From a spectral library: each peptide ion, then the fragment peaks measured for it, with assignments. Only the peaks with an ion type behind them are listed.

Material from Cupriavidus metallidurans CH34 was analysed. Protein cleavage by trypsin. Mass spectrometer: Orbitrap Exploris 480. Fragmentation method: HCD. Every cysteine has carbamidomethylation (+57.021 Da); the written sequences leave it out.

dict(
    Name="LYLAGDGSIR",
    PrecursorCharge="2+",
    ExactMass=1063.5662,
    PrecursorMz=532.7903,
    mz=[112.087, 136.076, 157.133, 158.091, 175.119, 185.129, 201.124, 249.159, 277.154, 390.238, 432.257, 547.281, 587.282, 604.304, 675.341, 771.404, 788.425, 951.492],
    height=[3, 90, 9, 4, 24, 5, 5, 100, 56, 5, 43, 5, 3, 43, 84, 4, 85, 16],
    annotation=["imm. R-NH3", "imm. Y", "internal-LA-CO", "y_1-NH3", "y_1", "internal-LA", "internal-SI", "a_2", "b_2", "b_3", "y_4", "y_5", "y_6-NH3", "y_6", "y_7", "y_8-NH3", "y_8", "y_9"]
)
Estimated confidence: high, 99%

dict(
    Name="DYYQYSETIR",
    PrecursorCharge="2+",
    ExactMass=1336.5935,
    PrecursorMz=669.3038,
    mz=[157.107, 158.091, 175.118, 251.102, 279.096, 292.129, 389.250, 439.718, 518.297, 605.327, 768.389, 878.432, 879.421, 896.445, 1042.488, 1059.511],
    height=[5, 5, 41, 100, 29, 27, 15, 5, 9, 40, 83, 6, 25, 52, 5, 35],
    annotation=["y_1-H2O", "y_1-NH3", "y_1", "a_2", "b_2", "internal-YQ", "y_3", "y_7-H2O(2+)", "y_4", "y_5", "y_6", "y_7-H2O", "y_7-NH3", "y_7", "y_8-NH3", "y_8"]
)
Estimated confidence: high, 99%

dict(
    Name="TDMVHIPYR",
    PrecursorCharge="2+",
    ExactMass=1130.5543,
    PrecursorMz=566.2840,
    mz=[136.076, 158.093, 175.119, 189.087, 217.082, 343.194, 348.122, 435.234, 548.319, 584.253, 685.379, 784.445],
    height=[66, 16, 93, 15, 55, 35, 28, 100, 59, 17, 95, 29],
    annotation=["imm. Y", "y_1-NH3", "y_1", "a_2", "b_2", "y_5(2+)", "b_3", "y_3", "y_4", "b_5", "y_5", "y_6"]
)
Estimated confidence: high, 99%

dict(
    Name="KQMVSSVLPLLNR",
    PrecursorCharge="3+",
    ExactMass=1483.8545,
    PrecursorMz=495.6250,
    mz=[158.092, 175.119, 183.149, 185.165, 199.180, 211.144, 213.160, 227.175, 228.134, 240.135, 257.161, 272.136, 289.162, 306.695, 324.228, 385.220, 388.200, 402.247, 438.272, 487.269, 515.330, 556.290, 595.361, 612.383, 643.320, 661.332, 725.469, 732.409, 742.395, 760.402],
    height=[3, 19, 21, 8, 6, 15, 2, 3, 3, 3, 3, 5, 5, 24, 4, 4, 2, 22, 4, 5, 22, 3, 7, 100, 10, 14, 5, 5, 5, 24],
    annotation=["y_1-NH3", "y_1", "internal-LP-CO", "internal-VL-CO", "internal-LL-CO", "internal-LP", "internal-VL", "internal-LL", "internal-LN", "b_2-NH3", "b_2", "y_2-NH3", "y_2", "y_5(2+)", "internal-LPL", "y_3-NH3", "b_3", "y_3", "internal-PLLN", "b_4", "y_4", "b_5-H2O", "y_5-NH3", "y_5", "b_6-H2O", "b_6", "y_6", "a_7", "b_7-H2O", "b_7"]
)
Estimated confidence: high, 99%

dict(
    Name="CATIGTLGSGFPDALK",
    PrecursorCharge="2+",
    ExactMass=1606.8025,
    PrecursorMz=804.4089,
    mz=[159.076, 185.091, 187.144, 197.127, 204.080, 213.086, 215.137, 232.075, 284.123, 315.112, 331.233, 333.123, 397.205, 428.198, 525.300, 543.315, 586.269, 690.372, 747.402, 834.439, 891.457, 1004.536, 1105.584, 1144.587, 1162.606, 1275.689, 1276.699, 1376.743],
    height=[7, 7, 23, 7, 49, 15, 9, 64, 27, 100, 16, 95, 14, 23, 6, 95, 13, 12, 21, 20, 54, 18, 16, 13, 65, 8, 11, 8],
    annotation=["internal-GT", "internal-PD-CO", "internal-TI-CO", "internal-TI-H2O", "a_2", "internal-PD", "internal-TI", "b_2", "internal-PDA", "b_3-H2O", "y_3", "b_3", "internal-PDAL", "b_4-H2O", "y_5-H2O", "y_5", "b_6-H2O", "y_6", "y_7", "y_8", "y_9", "y_10", "y_11", "y_12-H2O", "y_12", "y_13", "y_13 iso1", "y_14"]
)
Estimated confidence: high, 99%